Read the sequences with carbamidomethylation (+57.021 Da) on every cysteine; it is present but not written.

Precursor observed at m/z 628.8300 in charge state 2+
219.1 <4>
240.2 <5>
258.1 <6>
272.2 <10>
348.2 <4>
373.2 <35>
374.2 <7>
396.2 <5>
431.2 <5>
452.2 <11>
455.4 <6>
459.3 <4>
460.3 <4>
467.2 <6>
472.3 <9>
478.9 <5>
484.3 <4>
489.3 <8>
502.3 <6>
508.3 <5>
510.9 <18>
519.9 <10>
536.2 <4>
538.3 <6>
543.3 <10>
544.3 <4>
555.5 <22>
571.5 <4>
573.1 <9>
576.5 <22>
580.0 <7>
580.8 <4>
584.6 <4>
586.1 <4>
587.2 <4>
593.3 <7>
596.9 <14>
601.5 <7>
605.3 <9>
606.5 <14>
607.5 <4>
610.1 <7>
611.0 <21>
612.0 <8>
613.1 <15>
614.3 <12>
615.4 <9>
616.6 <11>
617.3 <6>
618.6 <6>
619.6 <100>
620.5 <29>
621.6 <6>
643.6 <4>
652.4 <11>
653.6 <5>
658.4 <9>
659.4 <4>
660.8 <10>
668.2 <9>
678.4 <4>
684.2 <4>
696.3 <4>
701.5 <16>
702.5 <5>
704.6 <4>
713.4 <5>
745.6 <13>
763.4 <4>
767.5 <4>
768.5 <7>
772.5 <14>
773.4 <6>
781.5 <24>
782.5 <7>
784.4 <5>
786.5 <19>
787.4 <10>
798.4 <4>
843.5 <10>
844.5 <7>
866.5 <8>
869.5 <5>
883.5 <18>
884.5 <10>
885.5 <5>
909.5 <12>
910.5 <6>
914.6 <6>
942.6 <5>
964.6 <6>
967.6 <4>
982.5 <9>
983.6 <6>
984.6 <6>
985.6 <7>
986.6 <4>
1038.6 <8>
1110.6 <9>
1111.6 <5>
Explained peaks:
- b2, 219.1
- b3, 348.2
- b4-NH3, 459.3
- y4-NH3, 472.3
- y4, 489.3
- y8²⁺, 519.9
- y9²⁺, 555.5
- b5, 605.3
- precursor-H2O²⁺, 619.6
- y5, 652.4
- y5+i, 653.6
- y6-H2O, 763.4
- b6, 768.5
- y6, 781.5
- y6+i, 782.5
- b7, 869.5
- y7, 909.5
- y7+i, 910.5
- b8-H2O, 964.6
- b8, 982.5
- b8+i, 983.6
- y8, 1038.6
- b9, 1110.6
- b9+i, 1111.6
Peptide matches: {"FAEKEYTIQK": "99%"}
Protein match: Eukaryotic translation initiation factor 3 subunit B (CHLRE_03g190100v5, A8IRV6)
Location: 692-701
Organism: Chlamydomonas reinhardtii

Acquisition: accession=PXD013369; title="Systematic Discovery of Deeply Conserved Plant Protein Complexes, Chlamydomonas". Origin (species): Chlamydomonas reinhardtii. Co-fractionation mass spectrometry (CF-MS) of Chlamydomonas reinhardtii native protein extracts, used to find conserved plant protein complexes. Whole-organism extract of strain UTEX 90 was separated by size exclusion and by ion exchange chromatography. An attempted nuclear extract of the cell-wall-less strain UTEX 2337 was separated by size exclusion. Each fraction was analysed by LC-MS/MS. Sample conditions: run type: fraction series; strain: UTEX 2337 (cell wall-less); material: whole cells; extract: nuclear extract (CelLytic PN kit); method: size exclusion fractionation (BioSep-SEC-s4000), Orbitrap Fusion; fraction: 27. The sample was digested using trypsin. Fragment tolerance: 0.5 m/z.